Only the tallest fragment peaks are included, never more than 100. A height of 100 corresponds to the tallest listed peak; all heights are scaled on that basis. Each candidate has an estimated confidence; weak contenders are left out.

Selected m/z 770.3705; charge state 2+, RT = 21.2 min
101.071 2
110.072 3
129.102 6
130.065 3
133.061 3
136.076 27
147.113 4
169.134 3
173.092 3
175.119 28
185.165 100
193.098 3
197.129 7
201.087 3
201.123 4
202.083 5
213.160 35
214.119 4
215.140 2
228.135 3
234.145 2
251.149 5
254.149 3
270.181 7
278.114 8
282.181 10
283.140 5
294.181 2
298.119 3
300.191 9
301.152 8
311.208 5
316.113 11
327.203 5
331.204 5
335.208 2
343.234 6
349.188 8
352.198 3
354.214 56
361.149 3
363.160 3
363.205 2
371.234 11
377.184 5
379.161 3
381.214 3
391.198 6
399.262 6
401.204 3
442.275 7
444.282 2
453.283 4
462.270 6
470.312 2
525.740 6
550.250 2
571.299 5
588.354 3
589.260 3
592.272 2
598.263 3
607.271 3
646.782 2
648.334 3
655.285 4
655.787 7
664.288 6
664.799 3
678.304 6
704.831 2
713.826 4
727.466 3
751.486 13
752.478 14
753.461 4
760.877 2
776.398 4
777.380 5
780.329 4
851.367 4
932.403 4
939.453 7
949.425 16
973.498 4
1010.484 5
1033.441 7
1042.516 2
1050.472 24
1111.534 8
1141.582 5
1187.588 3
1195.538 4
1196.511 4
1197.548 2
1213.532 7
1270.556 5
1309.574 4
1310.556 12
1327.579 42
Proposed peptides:
- AEDITAYQTESGVR: 90%
Monoisotopic mass: 1538.7213 Da; Backbone bonds with an ion: 9 of 13; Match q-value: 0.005; Order taken from the database: A1-E2, T9-S11, G12-V13
Interpreted peaks:
175.119 → y1
331.204 → y3
648.334 → y6
776.398 → y7
939.453 → y8
1010.484 → y9
1111.534 → y10
201.087 → b2
316.113 → b3
173.092 → a2
101.071 → imm Q
136.076 → imm Y

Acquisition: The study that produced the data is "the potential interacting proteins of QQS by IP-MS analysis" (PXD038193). The sample derives from Arabidopsis thaliana. Anthers at flower stages 12-15 were collected; proteins were immunoprecipitated via the FLAG or GFP tag and analysed by LC-MS/MS on an LTQ instrument. Conditions of this sample: material: anthers; time: flower stage 12-15; genotype: QQS overexpression (35S:QQS-GFP); extract: anti-GFP immunoprecipitation. Cleaved with trypsin. The instrument was LTQ, and the fragmentation method was HCD.